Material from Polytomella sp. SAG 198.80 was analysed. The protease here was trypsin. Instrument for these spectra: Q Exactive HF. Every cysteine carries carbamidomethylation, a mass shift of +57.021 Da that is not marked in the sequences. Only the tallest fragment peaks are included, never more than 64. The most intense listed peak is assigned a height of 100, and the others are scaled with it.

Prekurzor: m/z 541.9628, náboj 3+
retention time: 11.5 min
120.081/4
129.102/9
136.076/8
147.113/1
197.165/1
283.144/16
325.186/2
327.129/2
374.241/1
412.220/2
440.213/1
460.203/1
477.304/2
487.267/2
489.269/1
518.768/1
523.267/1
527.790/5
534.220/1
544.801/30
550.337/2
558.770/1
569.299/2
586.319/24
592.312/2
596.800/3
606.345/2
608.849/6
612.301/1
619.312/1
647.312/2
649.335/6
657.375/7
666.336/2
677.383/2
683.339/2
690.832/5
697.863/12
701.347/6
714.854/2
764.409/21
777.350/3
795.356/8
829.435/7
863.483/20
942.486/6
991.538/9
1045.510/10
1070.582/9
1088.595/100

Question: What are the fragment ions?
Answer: {"1088.595": "y10", "544.801": "y10++", "764.409": "y7", "863.483": "y8", "283.144": "a2", "129.102": "y1-H2O", "1070.582": "y10-H2O", "991.538": "y9", "136.076": "Imm-Y", "657.375": "y12++", "608.849": "y11++", "120.081": "Imm-F", "325.186": "internal-PQV", "606.345": "y5", "412.220": "internal-PQVS", "677.383": "y6", "477.304": "y4", "487.267": "y9-H2O++", "666.336": "b12-H2O++", "550.337": "internal-PKPQV", "147.113": "y1", "612.301": "internal-PQVSAE"}

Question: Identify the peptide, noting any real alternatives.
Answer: YFPKPQVSAETTKK
Conf.: 0.99

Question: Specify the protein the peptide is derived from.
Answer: Uncharacterized protein (PPAR00522_LOCUS7247, A0A7S0YDU0, Polytomella parva), residues 33 to 46.